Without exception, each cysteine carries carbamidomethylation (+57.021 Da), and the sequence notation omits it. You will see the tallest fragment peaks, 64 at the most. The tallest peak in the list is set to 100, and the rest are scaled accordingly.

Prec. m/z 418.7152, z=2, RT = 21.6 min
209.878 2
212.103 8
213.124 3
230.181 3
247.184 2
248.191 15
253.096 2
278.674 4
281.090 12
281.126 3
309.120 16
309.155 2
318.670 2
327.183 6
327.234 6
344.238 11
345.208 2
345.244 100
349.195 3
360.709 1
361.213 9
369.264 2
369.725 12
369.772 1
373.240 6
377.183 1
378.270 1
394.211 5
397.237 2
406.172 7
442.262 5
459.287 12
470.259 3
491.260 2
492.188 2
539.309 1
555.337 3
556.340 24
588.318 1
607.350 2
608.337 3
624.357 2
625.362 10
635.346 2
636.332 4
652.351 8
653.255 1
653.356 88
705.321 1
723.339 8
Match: LS(ph)PNPPK(+4)
Reliability: 0.99
PTMs: phosphorylation on S2 and a SILAC label on K7; Molecular formula: C34H54[2H]4N9O13P; Theoretical neutral mass: 835.4143 Da; Error: +1.9 ppm; Share of listed intensity explained: 55%; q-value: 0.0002; Protein: SWI/SNF-related matrix-associated actin-dependent regulator of chromatin subfamily A member 2 (SMARCA2, P51531); Residues: 1376-1382; Protein's organism: Homo sapiens; Precursor neutral mass: 835.416 Da
Fragment ions: internal PN at 212.103 | y2-H2O at 230.181 | y2 at 248.191 | a2 at 253.096 | y5^2+ at 278.674 | b2 at 281.090 | internal PNP at 309.155 | y3-H2O at 327.234 | y3 at 345.244 | parent-H3PO4^2+ at 369.725 | b4-H3PO4 at 394.211 | y4-NH3 at 442.262 | y4 at 459.287 | b5-H3PO4 at 491.260 | b4 at 492.188 | y5-NH3 at 539.309 | y5 at 556.340 | b6-H3PO4 at 588.318 | y6-H3PO4 at 625.362 | y6-H2O at 705.321 | y6 at 723.339

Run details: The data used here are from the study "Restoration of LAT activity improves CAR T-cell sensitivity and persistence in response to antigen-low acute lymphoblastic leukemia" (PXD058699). The sample comes from Homo sapiens. Experimental condition: strain: Jurkat (CD22BBz CAR clone) co-incubated with NALM6; material: cells; time: 15 min co-incubation; extract: phosphopeptides (TiO2 and Fe-NTA enrichment); fraction: high pH fraction 6. Digestion was done with trypsin. Fragment spectra were generated by HCD and measured on Q Exactive HF-X.